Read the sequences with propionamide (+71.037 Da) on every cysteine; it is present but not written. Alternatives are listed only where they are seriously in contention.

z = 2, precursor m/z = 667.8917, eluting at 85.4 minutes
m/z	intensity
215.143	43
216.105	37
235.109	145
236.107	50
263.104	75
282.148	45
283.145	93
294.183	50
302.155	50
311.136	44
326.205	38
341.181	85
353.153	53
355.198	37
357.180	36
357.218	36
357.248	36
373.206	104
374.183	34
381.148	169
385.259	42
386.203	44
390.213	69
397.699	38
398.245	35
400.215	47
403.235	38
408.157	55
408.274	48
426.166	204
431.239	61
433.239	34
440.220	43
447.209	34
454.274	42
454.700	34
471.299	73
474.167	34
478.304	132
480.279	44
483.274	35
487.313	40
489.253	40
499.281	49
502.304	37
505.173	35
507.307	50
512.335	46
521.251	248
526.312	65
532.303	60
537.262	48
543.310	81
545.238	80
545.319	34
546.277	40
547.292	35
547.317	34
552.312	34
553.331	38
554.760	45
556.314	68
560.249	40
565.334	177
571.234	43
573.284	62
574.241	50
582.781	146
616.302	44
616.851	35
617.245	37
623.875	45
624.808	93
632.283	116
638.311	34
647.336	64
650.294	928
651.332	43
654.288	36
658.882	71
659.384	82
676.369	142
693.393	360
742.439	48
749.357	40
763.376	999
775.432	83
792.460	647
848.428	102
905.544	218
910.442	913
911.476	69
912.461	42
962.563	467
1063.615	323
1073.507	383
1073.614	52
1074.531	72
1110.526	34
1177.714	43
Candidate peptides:
#1 ASLTGLVQSALFK	0.99
Modified residues: none | Molecular formula: C61H103N15O18 | Theoretical neutral mass: 1333.7606 Da | Error: +6.2 ppm | Explained intensity: 29% | Cleavages seen: 8 of 12 | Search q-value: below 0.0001 | From protein: Sickle tail protein homolog (KIAA1217, Q5T5P2) | Organism: Homo sapiens | Observed mass: 1333.769 Da
What each peak is: y2+ 294.18 | y4+ 478.30 | y5+ 565.33 | y6+ 693.39 | y7+ 792.46 | y8+ 905.54 | y9+ 962.56 | y10+ 1063.62 | y10++ 532.30 | b4+ 373.21 | b6+ 543.31 | y5-H2O+ 547.32 | y6-NH3+ 676.37 | y7-NH3+ 775.43 | b4-H2O+ 355.20 | b10-NH3+ 911.48 | prec-H2O++ 658.88 | prec-NH3++ 659.38 | int VQSA 386.20

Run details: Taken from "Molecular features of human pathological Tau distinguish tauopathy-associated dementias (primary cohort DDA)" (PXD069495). The sample material stems from Homo sapiens. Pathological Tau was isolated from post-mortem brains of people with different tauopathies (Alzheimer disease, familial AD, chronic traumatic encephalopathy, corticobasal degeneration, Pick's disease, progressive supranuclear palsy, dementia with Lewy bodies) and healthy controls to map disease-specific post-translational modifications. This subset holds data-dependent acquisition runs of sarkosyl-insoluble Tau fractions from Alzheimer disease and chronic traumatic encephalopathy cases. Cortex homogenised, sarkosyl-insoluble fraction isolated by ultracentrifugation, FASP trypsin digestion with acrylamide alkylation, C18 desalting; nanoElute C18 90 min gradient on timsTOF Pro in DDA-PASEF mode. Experimental condition: material: cerebral cortex; clinical group: chronic traumatic encephalopathy; extract: sarkosyl-insoluble fraction. The sample was digested using trypsin. Analysis was carried out on timsTOF Pro.